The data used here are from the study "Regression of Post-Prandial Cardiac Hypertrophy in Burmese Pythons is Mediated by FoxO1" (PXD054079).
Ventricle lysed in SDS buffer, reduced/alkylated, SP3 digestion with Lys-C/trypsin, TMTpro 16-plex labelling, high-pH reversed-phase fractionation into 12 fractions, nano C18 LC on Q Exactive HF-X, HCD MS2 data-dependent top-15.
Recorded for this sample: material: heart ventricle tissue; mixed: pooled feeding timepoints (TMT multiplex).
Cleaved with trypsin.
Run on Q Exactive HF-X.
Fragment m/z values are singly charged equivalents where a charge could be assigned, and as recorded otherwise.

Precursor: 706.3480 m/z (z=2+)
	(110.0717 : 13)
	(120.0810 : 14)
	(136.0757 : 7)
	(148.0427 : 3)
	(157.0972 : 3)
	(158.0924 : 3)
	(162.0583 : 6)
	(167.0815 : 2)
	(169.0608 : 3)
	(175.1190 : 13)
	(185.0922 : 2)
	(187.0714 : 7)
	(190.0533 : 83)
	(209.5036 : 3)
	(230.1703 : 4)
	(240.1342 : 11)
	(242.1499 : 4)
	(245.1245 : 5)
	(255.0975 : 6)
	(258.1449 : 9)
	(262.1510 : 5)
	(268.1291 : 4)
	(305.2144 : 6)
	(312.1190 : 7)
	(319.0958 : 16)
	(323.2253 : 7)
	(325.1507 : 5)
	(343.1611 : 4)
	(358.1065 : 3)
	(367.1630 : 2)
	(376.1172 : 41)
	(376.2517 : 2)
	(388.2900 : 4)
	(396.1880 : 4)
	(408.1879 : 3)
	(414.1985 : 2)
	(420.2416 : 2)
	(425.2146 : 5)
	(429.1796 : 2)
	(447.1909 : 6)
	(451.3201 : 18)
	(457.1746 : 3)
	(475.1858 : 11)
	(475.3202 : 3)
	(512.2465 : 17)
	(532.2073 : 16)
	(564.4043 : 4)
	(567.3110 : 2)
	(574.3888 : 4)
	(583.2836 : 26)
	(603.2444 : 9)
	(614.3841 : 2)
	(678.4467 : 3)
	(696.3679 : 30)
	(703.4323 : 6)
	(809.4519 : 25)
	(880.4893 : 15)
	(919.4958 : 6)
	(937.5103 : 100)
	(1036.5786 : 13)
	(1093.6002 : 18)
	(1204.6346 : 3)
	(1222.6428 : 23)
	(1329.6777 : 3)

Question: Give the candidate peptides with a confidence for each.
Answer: (+42.01)-M(+15.99)EGVGALLASYSR - 99%

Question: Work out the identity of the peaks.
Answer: 136.0757 is imm(Y), 157.0972 is int. GV, 158.0924 is y1-NH3, 162.0583 is a1, 169.0608 is int. EG-H2O, 175.1190 is y1, 187.0714 is int. EG, 190.0533 is b1, 242.1499 is int. GAL, 245.1245 is y2-NH3, 255.0975 is b2-CH4SO, 262.1510 is y2, 312.1190 is b3-CH4SO, 319.0958 is b2, 343.1611 is int. EGVG, 358.1065 is b3-H2O, 376.1172 is b3, 408.1879 is y3-NH3, 425.2146 is y3, 447.1909 is a4, 457.1746 is b4-H2O, 475.1858 is b4, 512.2465 is y4, 532.2073 is b5, 583.2836 is y5, 603.2444 is b6, 696.3679 is y6, 809.4519 is y7, 880.4893 is y8, 919.4958 is y9-H2O, 937.5103 is y9, 1036.5786 is y10, 1093.6002 is y11, 1204.6346 is y12-H2O, 1222.6428 is y12

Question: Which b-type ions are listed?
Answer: b1, b2, b3, b4, b5 and b6.

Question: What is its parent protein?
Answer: Transmembrane protein 201 isoform X1 (TMEM201, A0A9F2RE85), residues 1 to 13.

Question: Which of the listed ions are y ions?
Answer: y1, y2, y3, y4, y5, y6, y7, y8, y9, y10, y11 and y12.